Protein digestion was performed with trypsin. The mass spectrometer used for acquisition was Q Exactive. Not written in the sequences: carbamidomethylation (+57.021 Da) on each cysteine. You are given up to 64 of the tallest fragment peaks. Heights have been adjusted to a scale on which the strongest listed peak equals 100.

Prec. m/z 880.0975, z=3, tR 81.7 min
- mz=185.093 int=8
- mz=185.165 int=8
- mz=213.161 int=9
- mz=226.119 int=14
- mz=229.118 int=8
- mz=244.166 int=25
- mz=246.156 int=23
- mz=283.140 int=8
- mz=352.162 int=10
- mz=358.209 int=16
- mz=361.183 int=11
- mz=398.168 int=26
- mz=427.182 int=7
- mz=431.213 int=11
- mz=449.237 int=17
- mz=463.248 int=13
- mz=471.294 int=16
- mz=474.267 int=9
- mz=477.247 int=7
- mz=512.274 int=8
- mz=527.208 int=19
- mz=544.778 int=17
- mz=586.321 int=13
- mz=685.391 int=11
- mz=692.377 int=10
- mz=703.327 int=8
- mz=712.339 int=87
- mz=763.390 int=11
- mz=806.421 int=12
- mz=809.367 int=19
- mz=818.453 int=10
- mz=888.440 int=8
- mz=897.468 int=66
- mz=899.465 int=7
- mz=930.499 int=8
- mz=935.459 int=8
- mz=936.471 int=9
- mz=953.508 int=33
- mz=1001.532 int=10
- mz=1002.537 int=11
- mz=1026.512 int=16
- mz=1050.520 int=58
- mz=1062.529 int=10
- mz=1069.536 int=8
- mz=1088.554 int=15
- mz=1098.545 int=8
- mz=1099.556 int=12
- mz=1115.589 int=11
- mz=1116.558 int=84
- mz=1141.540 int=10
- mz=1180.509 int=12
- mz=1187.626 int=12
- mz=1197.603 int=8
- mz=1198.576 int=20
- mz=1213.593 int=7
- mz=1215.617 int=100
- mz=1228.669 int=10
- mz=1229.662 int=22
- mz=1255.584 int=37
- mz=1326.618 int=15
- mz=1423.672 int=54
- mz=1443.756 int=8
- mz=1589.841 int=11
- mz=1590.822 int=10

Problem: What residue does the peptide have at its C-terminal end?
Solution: Lysine, symbol K.

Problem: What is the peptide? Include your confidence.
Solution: SGPISLHNFYVPAGGDEPDVDINPK
Probability: 0.99

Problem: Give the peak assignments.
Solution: y2 244.166; y3 358.209; y4 471.294; y5 586.321; y6 685.391; y8 897.468; y8^2 449.237; y9 1026.512; y10 1141.540; y12 1255.584; y13 1326.618; y14 1423.672; y14^2 712.339; b7 692.377; b8 806.421; b9^2 477.247; b10 1116.558; b11 1215.617; b10-H2O 1098.545; b11-H2O 1197.603; a10 1088.554; a11 1187.626; internal PAG 226.119; internal DI 229.118; internal PAGG 283.140; internal PAGGD 398.168; internal PDVD 427.182; internal PAGGDE 527.208

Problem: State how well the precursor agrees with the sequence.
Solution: Theory gives m/z 880.0976; the error is then -0.2 ppm.

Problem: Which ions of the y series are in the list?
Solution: y2, y3, y4, y5, y6, y8, y9, y10, y12, y13 and y14.